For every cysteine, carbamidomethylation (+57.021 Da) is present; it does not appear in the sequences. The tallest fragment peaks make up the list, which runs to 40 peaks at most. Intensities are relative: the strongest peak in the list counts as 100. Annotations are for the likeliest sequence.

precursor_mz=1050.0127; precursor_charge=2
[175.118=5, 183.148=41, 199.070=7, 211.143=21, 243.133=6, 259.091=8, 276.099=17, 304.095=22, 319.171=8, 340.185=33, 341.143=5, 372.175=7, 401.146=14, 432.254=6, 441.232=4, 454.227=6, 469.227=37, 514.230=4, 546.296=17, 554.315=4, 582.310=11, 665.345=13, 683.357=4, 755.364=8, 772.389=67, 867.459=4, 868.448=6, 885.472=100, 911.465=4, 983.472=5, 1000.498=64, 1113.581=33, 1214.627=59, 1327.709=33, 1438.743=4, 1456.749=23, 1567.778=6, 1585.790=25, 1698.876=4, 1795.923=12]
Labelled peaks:
y1 +R: 175.118
y3 +SG: 319.171
y4 +L: 432.254
y5 +N: 546.296
y7 +PE: 772.389
y8 +L: 885.472
y9 +D: 1000.498
y10 +I: 1113.581
y11 +T: 1214.627
y12 +L: 1327.709
y13 +E: 1456.749
y14 +E: 1585.790
y15 +I: 1698.876
y16 +P: 1795.923
b2 +CE[+14.0157]: 304.095
b3 +P: 401.146
b4 +I: 514.230
y7-NH3: 755.364
y8-H2O: 867.459
y8-NH3: 868.448
y9-NH3: 983.472
y13-H2O: 1438.743
y14-H2O: 1567.778
a2: 276.099
int PI-CO: 183.148
int PI: 211.143
int IE: 243.133
int EE: 259.091
int PIE: 340.185
int PEN: 341.143
int IEE: 372.175
int LPEN: 454.227
int PIEE: 469.227
int PIEEL: 582.310
int PIEELT: 683.357
Top hit: CE[+14.0157]PIEELTIDLPENLSGR
Posterior probability: 0.90
Formula: C89H147N23O33S
Precursor error: -6.9 ppm
Share of listed intensity explained: 96%
Cleavages seen: 14 of 17
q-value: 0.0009
Source protein: Large ribosomal subunit assembly factor BipA (bipA, A5FA32)
Protein's organism: Flavobacterium johnsoniae
Residues whose order the peaks leave open: C1-E2, P12-E13, S16-G17

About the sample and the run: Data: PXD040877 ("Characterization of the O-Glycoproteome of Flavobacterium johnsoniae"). The sample was obtained from Flavobacterium johnsoniae UW101. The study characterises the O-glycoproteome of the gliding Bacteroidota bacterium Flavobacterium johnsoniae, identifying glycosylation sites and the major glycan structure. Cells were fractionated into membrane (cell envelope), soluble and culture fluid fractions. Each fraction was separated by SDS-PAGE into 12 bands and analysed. Sample details: strain: UW101; material: soluble fraction; extract: SDS-PAGE gel bands, trypsin digest. The protease used was trypsin. MS/MS acquired on Orbitrap Fusion Lumos.